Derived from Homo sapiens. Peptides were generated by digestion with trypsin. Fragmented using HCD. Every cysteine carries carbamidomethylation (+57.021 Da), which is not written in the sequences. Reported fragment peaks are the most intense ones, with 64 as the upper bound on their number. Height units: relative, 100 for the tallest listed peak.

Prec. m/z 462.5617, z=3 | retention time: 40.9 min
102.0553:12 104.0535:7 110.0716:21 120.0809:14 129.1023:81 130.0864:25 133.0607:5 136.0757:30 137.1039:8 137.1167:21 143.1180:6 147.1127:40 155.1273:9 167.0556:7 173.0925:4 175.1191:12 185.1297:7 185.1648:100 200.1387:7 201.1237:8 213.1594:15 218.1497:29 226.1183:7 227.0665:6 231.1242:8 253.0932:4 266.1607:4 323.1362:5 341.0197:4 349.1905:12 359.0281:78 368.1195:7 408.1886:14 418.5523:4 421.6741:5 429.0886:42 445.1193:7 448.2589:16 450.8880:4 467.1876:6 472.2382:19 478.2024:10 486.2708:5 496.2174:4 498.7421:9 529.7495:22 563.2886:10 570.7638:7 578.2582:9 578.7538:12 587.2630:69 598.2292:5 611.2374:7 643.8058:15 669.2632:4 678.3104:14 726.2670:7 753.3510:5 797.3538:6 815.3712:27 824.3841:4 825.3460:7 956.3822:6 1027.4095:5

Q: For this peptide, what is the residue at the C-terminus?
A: Lysine, K.

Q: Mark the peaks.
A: 147.11 [y1], 218.15 [y2], 349.19 [y3], 448.26 [y4], 563.29 [y5], 678.31 [y6], 815.37 [y7], 408.19 [y7^2], 472.24 [y8^2], 529.75 [y9^2], 587.26 [y10^2], 643.81 [y11^2], 213.16 [b2], 129.10 [y1-18], 130.09 [y1-17], 200.14 [y2-18], 201.12 [y2-17], 797.35 [y7-18], 578.26 [y10-18^2], 578.75 [y10-17^2], 185.16 [a2], 253.09 [internal HD], 266.16 [internal KH], 368.12 [internal HDD], 467.19 [internal HDDV], 496.22 [internal N(+0.98)DKH], 104.05 [immonium M], 110.07 [immonium H]

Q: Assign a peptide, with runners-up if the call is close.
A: VIN(+0.98)DKHDDVMAK - 0.99